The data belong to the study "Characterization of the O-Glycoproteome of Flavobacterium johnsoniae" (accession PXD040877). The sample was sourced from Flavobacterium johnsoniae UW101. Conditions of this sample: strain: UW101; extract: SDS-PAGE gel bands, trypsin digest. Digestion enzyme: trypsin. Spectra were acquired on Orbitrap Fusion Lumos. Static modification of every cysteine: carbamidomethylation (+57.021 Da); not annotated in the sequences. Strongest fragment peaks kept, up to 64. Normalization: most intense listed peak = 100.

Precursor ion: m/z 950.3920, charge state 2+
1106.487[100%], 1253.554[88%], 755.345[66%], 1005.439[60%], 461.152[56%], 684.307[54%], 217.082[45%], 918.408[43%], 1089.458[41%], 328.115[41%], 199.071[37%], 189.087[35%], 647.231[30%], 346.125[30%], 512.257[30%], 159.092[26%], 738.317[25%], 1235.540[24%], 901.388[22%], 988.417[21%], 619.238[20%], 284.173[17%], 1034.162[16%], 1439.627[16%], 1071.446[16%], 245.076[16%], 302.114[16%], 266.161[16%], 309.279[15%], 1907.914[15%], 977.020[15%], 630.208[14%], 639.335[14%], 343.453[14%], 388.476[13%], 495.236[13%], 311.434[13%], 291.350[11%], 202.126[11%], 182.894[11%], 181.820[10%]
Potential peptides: {"DTEDWFTSYAGDNNHK": 0.99}
Modified residues: none | Chemical formula: C82H110N22O31 | Theoretical neutral mass: 1898.7707 Da | Precursor mass error: -0.7 ppm | Intensity explained: 84% | Bond coverage: 11 of 15 | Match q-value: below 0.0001 | Source protein: YD repeat protein (Fjoh_0606, A5FMC0) | Position in protein: 2338-2353 | Taxon: Flavobacterium johnsoniae | Measured neutral mass: 1898.769 Da | Order not fixed by the main ion series: D1-T2, G11-D12, H15-K16
Assigned peaks: 159.092 = imm W | 189.087 = a2 | 199.071 = b2-H2O | 217.082 = b2 | 245.076 = internal ED | 266.161 = y2-H2O | 284.173 = y2 | 302.114 = internal DW | 328.115 = b3-H2O | 346.125 = b3 | 461.152 = b4 | 495.236 = y4-NH3 | 512.257 = y4 | 619.238 = a5 | 647.231 = b5 | 684.307 = y6 | 738.317 = y7-NH3 | 755.345 = y7 | 901.388 = y8-NH3 | 918.408 = y8 | 988.417 = y9-NH3 | 1005.439 = y9 | 1089.458 = y10-NH3 | 1106.487 = y10 | 1235.540 = y11-H2O | 1253.554 = y11 | 1439.627 = y12